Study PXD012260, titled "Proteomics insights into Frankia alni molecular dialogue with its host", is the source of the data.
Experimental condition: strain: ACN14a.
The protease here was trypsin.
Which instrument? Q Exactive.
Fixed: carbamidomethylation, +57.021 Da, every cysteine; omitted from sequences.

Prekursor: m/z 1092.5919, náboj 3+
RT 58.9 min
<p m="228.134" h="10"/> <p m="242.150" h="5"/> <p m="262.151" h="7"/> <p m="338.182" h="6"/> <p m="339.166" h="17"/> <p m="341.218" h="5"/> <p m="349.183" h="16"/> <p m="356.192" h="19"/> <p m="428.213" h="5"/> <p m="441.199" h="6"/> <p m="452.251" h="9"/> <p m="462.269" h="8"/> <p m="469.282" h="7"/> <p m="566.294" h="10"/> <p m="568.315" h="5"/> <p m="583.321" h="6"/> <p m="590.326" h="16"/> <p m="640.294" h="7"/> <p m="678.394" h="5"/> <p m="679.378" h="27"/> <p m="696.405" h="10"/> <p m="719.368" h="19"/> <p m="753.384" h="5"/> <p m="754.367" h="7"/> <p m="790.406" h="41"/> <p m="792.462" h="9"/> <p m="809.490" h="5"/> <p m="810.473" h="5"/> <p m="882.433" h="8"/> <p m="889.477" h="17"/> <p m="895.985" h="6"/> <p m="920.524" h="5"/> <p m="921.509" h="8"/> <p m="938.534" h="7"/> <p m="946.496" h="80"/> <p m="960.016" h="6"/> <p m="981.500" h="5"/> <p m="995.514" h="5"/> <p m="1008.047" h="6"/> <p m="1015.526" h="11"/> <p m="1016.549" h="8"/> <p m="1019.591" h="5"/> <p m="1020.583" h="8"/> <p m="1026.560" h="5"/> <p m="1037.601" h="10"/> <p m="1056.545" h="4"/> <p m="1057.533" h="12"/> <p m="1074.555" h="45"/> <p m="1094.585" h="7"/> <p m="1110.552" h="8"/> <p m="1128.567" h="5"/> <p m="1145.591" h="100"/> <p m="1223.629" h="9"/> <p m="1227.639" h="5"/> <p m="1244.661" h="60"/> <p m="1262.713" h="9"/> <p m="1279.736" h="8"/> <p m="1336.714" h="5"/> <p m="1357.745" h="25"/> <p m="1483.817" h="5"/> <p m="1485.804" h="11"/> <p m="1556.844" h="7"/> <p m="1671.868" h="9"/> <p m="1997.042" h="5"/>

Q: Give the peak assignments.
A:
mz,ion
262.151,y2+ +SR
349.183,y3+ +S
462.269,y4+ +L
590.326,y5+ +Q
719.368,y6+ +E
790.406,y7+ +A
889.477,y8+ +V
946.496,y9+ +G
1074.555,y10+ +Q
1145.591,y11+ +A
1244.661,y12+ +V
1357.745,y13+ +L
679.378,y13++
1485.804,y14+ +Q
1556.844,y15+ +A
1671.868,y16+ +D
1997.042,y19+ +PEV
228.134,b2+ +QV
356.192,b3+ +Q
469.282,b4+ +L
583.321,b5+ +N
696.405,b6+ +I
809.490,b7+ +L
938.534,b8+ +E
1037.601,b9+ +V
1279.736,b11+ +KN
895.985,b16++
960.016,b17++ +Q
1016.549,b18++ +L
1056.545,y10-H2O+
1057.533,y10-NH3+
1128.567,y11-NH3+
1227.639,y12-NH3+
338.182,b3-H2O+
339.166,b3-NH3+
452.251,b4-NH3+
566.294,b5-NH3+
678.394,b6-H2O+
792.462,b7-NH3+
920.524,b8-H2O+
921.509,b8-NH3+
1019.591,b9-H2O+
1020.583,b9-NH3+
1262.713,b11-NH3+
1008.047,b18-NH3++
242.150,internal-QL
341.218,internal-VQL
428.213,internal-DAQL
441.199,internal-PEVD
640.294,internal-PEVDAQ

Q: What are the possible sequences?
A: QVQLNILEVKNPEVDAQLVAQGVAEQLSSR - high, 99%